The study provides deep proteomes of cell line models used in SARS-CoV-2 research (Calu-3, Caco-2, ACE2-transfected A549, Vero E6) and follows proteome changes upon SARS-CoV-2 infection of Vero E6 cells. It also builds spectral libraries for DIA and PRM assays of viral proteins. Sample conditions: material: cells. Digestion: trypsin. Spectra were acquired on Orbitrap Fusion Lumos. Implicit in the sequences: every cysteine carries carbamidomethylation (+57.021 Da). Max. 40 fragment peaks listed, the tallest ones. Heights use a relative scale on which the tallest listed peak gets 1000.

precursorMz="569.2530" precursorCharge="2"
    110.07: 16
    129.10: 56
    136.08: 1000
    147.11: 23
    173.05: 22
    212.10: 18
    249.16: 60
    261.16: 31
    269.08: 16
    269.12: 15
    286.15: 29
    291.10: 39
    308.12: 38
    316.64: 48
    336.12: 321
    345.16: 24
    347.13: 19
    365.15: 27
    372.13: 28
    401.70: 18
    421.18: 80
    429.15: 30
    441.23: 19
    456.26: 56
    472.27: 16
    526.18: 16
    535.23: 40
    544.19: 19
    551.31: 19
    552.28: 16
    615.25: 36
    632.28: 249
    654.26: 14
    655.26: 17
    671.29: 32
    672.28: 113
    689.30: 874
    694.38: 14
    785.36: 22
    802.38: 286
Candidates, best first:
1) DGYIGPNCNK (99%)
Mods: only the fixed ones; Elemental formula: C47H72N14O17S; Calculated mass: 1136.4921 Da; Mass error: -0.5 ppm; Cleavages seen: 8 of 9; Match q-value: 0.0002
Assigned peaks:
129.10  y1-H2O+
136.08  Imm-Y
147.11  y1+
173.05  b2+
212.10  int. PN
261.16  y2+
269.12  int. GPN
308.12  a3+
316.64  y5++
336.12  b3+
345.16  y6++
372.13  int. PNC
401.70  y7++
421.18  y3+
429.15  int. GPNC
535.23  y4+
615.25  y5-NH3+
632.28  y5+
672.28  y6-NH3+
689.30  y6+
785.36  y7-NH3+
802.38  y7+